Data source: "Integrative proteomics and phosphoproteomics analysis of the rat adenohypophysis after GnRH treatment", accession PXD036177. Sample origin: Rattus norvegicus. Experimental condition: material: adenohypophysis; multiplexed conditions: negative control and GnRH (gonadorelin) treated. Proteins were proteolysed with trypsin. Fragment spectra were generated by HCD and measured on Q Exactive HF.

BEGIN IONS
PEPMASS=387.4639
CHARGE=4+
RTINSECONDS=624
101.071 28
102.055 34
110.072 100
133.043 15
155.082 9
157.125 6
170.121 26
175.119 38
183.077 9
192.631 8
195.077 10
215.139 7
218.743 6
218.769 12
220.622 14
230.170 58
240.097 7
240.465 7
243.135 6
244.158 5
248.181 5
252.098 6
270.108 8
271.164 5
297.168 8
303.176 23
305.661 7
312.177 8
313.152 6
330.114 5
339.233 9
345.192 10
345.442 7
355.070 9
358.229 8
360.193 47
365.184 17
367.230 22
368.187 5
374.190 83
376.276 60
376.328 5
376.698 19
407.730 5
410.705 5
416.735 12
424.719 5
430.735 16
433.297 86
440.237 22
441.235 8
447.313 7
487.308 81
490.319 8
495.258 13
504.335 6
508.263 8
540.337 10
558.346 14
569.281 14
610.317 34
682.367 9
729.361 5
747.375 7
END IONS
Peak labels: 175.12: y(1) +R | 303.18: y(2) +Q | 440.24: y(3) +H | 220.62: y(3)++ | 569.28: y(4) +E | 682.37: y(5) +L | 367.23: b(1) +(+229.16)-H | 312.18: b(3)++ +QQ | 376.70: b(4)++ +E | 368.19: b(4)-NH3++ | 339.23: a(1) | 101.07: Q immonium | 102.06: E immonium | 110.07: H immonium | 230.17: whole tag
Putative peptide: (+229.16)-HQQELLEHQR
Posterior probability: 99%
Other candidates: none
Elemental formula: C63[13C]4H108N21[15N]O20 | Mass error: +3.2 ppm | Share of listed intensity explained: 35% | Backbone bonds with an ion: 8 of 9 | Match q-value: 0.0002